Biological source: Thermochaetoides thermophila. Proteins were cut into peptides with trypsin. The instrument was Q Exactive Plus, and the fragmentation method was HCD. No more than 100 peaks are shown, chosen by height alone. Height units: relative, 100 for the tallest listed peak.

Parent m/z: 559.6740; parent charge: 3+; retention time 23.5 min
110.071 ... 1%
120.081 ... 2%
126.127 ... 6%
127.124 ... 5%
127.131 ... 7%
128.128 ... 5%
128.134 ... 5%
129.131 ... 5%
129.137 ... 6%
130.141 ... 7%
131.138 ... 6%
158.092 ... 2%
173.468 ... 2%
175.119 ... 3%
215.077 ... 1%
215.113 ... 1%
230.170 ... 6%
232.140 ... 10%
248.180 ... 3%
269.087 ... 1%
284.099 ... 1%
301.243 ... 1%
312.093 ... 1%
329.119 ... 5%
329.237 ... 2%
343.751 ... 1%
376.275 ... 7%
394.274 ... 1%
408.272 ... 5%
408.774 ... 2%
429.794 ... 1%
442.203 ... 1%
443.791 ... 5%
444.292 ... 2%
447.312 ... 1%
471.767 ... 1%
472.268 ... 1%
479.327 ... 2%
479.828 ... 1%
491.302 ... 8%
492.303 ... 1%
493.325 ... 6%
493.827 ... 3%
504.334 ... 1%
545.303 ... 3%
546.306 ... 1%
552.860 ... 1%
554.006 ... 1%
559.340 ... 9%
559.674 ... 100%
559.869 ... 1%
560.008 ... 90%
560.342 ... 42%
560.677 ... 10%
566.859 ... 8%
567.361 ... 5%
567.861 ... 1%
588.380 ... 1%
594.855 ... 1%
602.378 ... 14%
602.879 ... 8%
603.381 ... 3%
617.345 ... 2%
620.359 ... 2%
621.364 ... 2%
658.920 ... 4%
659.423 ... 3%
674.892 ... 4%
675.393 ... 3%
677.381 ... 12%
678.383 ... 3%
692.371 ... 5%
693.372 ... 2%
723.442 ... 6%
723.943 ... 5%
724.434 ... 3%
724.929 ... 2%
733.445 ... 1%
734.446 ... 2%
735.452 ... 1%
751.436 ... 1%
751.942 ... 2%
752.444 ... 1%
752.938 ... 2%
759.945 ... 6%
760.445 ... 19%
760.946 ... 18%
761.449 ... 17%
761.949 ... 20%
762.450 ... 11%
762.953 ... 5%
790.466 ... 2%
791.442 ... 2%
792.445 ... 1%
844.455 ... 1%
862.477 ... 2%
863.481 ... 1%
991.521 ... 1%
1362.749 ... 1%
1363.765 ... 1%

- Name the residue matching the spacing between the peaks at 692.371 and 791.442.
  The gap amounts to 99.071; the matching residue is valine (V) at residue mass 99.068.

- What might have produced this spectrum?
  * [+229.1629]-VK[+229.1629]EAVFAIEGR, probability 99%

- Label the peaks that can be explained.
  175.119 -> y1 | 232.140 -> y2 | 545.303 -> y5 | 692.371 -> y6 | 791.442 -> y7 | 862.477 -> y8 | 991.521 -> y9 | 674.892 -> y10++ | 329.237 -> b1 | 343.751 -> b2++ | 408.272 -> b3++ | 443.791 -> b4++ | 493.325 -> b5++ | 566.859 -> b6++ | 602.378 -> b7++ | 658.920 -> b8++ | 723.442 -> b9++ | 158.092 -> y1-NH3 | 215.113 -> y2-NH3 | 301.243 -> a1 | 559.674 -> precursor+++ | 120.081 -> imm F | 230.170 -> tag ion | 126.127 -> reporter | 127.124 -> reporter | 127.131 -> reporter | 128.128 -> reporter | 128.134 -> reporter | 129.131 -> reporter | 129.137 -> reporter | 130.141 -> reporter | 131.138 -> reporter | 408.774 -> b3++ 13C | 444.292 -> b4++ 13C | 493.827 -> b5++ 13C | 546.306 -> y5 13C | 560.008 -> precursor+++ 13C | 560.342 -> precursor+++ 13C2 | 560.677 -> precursor+++ 13C3 | 567.361 -> b6++ 13C | 567.861 -> b6++ 13C2 | 602.879 -> b7++ 13C | 603.381 -> b7++ 13C2 | 659.423 -> b8++ 13C | 675.393 -> y10++ 13C | 693.372 -> y6 13C | 723.943 -> b9++ 13C | 792.445 -> y7 13C | 863.481 -> y8 13C

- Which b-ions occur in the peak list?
  b1, b2, b3, b4, b5, b6, b7, b8 and b9.

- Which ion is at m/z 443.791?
  m/z 443.791 is assigned as b4++, that is, the first 4 residues (VKEA), charge 2+.